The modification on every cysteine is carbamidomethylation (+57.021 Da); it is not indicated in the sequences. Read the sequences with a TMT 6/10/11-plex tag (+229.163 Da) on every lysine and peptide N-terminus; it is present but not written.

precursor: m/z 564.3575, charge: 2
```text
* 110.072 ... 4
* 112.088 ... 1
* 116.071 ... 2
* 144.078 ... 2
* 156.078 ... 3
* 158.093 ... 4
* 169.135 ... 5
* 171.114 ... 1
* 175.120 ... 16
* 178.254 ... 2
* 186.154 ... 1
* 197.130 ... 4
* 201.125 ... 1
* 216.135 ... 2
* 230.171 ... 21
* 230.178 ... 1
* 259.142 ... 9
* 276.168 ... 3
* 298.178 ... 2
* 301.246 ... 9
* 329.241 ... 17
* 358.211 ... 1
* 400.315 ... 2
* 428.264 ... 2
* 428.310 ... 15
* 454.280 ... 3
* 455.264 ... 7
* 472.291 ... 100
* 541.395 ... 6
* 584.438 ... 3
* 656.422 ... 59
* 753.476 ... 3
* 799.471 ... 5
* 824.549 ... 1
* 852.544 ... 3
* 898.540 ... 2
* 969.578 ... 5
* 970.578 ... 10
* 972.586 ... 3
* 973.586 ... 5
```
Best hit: VVIDPVTR (99%)
Modified residues: only the fixed ones
Calculated monoisotopic mass: 1126.6913 Da
Precursor error: +8.1 ppm
Bond coverage: 7 of 7
Source protein: Hydrogen:quinone oxidoreductase (Dhaf_2742, B8FWF6)
Position in protein: 4-11
Order taken from the database: none
Marked peaks: imm R-NH3 112.088, y1-NH3 158.093, internal PV-CO 169.135, y1 175.120, internal PV 197.130, internal VT 201.125, tag ion 230.171, y2-NH3 259.142, y2 276.168, internal PVT 298.178, a1 301.246, b1 329.241, y3-NH3 358.211, a2 400.315, b2 428.310, y4-H2O 454.280, y4-NH3 455.264, y4 472.291, b3 541.395, b4 656.422, b5 753.476, y7 799.471, a6 824.549, b6 852.544

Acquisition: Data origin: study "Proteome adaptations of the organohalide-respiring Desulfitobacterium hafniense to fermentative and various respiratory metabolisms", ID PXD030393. The sample comes from Desulfitobacterium hafniense DCB-2. Sample details: strain: DCB-2; material: cells; extract: OFF-Gel peptide fraction; fraction: 10. Proteins were subjected to digestion with trypsin. Mass spectrometer Orbitrap Fusion Lumos, fragmentation HCD.